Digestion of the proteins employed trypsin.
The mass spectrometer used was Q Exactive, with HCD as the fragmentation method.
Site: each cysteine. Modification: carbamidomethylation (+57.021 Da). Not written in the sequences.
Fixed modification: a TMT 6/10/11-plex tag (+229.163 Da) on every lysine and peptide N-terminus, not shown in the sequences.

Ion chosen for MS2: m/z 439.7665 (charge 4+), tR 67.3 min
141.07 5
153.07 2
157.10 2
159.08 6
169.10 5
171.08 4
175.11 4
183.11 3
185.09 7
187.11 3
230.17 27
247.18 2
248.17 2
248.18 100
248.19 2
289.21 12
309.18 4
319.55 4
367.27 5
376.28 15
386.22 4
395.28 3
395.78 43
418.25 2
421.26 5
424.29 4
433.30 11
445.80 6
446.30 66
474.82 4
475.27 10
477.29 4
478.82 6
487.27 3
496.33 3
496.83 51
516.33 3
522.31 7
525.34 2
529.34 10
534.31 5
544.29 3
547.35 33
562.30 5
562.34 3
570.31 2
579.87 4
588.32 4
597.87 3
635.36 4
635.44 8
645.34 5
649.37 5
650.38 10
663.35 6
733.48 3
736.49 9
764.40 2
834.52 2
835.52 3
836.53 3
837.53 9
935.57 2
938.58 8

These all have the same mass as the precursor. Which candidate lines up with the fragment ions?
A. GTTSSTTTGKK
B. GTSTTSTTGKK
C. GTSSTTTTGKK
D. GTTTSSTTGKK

Option: C; peptide: GTSSTTTTGKK. Matched b and y ions: 8 for A, 7 for B, 11 for C and 6 for D.

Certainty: confident
Fragment ions: 376.28 y1, 367.27 y2^2, 395.78 y3^2, 446.30 y4^2, 496.83 y5^2, 547.35 y6^2, 597.87 y7^2, 475.27 b3, 562.30 b4, 663.35 b5, 764.40 b6, 544.29 b4-H2O, 645.34 b5-H2O, 534.31 a4, 635.36 a5, 141.07 internal TG-H2O, 159.08 internal TG, 516.33 internal TGK, 230.17 tag ion